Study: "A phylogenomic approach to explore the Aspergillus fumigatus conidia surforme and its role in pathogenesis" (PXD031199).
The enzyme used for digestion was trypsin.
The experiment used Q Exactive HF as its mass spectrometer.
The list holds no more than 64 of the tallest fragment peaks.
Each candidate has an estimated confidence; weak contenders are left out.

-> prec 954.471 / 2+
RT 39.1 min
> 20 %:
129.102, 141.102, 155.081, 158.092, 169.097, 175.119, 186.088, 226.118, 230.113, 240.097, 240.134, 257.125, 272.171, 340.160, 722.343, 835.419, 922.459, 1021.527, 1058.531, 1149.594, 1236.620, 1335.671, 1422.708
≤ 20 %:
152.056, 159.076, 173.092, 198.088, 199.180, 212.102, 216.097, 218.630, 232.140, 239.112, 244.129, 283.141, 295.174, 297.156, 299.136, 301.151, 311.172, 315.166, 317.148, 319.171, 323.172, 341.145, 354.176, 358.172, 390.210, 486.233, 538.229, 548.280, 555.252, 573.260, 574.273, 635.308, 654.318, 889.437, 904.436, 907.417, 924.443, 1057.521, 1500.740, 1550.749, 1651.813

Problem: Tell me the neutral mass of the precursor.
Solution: Multiplying (m/z − 1.00728) by 2 gives a neutral mass of 1906.927 Da.

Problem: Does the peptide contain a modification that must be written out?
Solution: No, there is none to report.

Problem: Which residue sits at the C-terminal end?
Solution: Arginine, R.

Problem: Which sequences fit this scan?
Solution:
1) NAATQSVSQVSLSSSAASGR, 0.99

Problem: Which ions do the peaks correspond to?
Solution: 175.119 = y1, 232.140 = y2, 319.171 = y3, 390.210 = y4, 548.280 = y6, 635.308 = y7, 722.343 = y8, 835.419 = y9, 922.459 = y10, 1021.527 = y11, 1149.594 = y12, 1236.620 = y13, 1335.671 = y14, 1422.708 = y15, 1550.749 = y16, 1651.813 = y17, 186.088 = b2, 257.125 = b3, 358.172 = b4, 486.233 = b5, 573.260 = b6, 904.436 = y10-H2O, 239.112 = b3-H2O, 240.097 = b3-NH3, 340.160 = b4-H2O, 341.145 = b4-NH3, 555.252 = b6-H2O, 654.318 = b7-H2O, 1500.740 = b16-H2O, 158.092 = a2, 155.081 = AT-H2O internal, 159.076 = SA internal, 173.092 = AT internal, 198.088 = QS-H2O internal, 212.102 = TQ-H2O internal, 216.097 = QS internal, 226.118 = AAT-H2O internal, 230.113 = TQ internal, 244.129 = AAT internal, 283.141 = ATQ-H2O internal, 297.156 = QSV-H2O internal, 299.136 = TQS-H2O internal, 301.151 = ATQ internal, 315.166 = QSV internal, 317.148 = TQS internal